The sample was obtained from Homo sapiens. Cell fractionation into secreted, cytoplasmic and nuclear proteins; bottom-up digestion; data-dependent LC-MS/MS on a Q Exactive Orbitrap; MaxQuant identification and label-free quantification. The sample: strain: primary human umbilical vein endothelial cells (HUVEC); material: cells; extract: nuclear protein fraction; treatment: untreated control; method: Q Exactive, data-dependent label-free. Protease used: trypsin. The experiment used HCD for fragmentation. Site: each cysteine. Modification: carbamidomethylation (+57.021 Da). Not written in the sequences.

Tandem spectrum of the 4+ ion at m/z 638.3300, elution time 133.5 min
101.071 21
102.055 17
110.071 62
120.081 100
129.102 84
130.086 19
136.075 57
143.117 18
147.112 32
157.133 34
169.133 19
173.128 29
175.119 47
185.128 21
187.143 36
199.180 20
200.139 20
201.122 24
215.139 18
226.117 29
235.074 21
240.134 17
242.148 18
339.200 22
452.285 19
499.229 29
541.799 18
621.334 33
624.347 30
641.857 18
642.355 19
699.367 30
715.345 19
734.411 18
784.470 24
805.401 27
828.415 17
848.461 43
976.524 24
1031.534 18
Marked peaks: 101.071 [Q immonium] | 102.055 [E immonium] | 129.102 [y1-H2O] | 130.086 [y1-NH3] | 136.075 [Y immonium] | 147.112 [y1] | 157.133 [a2] | 185.128 [b2] | 715.345 [b8] | 805.401 [y13++] | 828.415 [b9]
Candidate: IASM[+15.9949]APGALLLEAQKEYEKESQK
Assignment confidence: possible
Alternatives: n/a
Measured neutral mass: 2549.291 Da